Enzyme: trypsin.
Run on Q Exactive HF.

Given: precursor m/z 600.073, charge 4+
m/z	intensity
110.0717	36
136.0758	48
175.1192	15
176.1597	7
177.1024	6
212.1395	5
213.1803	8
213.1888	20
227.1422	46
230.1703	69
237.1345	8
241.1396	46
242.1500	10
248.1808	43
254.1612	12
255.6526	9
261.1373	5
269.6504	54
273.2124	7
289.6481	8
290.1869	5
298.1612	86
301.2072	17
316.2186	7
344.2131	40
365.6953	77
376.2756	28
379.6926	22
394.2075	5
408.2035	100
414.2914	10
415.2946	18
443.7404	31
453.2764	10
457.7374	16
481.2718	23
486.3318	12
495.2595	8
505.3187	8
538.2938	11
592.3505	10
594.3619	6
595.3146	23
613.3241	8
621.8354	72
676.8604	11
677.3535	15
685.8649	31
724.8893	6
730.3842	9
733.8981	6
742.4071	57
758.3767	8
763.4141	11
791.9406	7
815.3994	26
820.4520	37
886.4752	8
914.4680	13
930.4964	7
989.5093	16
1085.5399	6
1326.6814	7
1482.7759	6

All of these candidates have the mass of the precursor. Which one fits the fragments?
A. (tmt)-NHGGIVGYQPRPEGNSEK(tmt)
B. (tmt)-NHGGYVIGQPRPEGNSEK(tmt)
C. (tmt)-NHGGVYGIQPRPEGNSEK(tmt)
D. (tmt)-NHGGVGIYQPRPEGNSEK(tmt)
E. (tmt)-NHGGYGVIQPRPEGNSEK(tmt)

Option E, (tmt)-NHGGYGVIQPRPEGNSEK(tmt). b and y ions matched: 16 for A, 19 for B, 19 for C, 16 for D and 25 for E.

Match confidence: 0.99
Marked peaks:
376.28,y1
505.32,y2
592.35,y3
763.41,y5
989.51,y7
495.26,y7^2+
621.84,y9^2+
685.86,y10^2+
742.41,y11^2+
791.94,y12^2+
820.45,y13^2+
930.50,y15^2+
344.21,b1
481.27,b2
241.14,b2^2+
538.29,b3
269.65,b3^2+
595.31,b4
298.16,b4^2+
758.38,b5
379.69,b5^2+
815.40,b6
408.20,b6^2+
914.47,b7
457.74,b7^2+
613.32,y9-NH3^2+
676.86,y10-H2O^2+
677.35,y10-NH3^2+
733.90,y11-NH3^2+
261.14,b3-NH3^2+
289.65,b4-NH3^2+
316.22,a1
453.28,a2
730.38,a5
886.48,a7
242.15,IQ internal
254.16,PR internal
110.07,H immonium
136.08,Y immonium
230.17,intact tag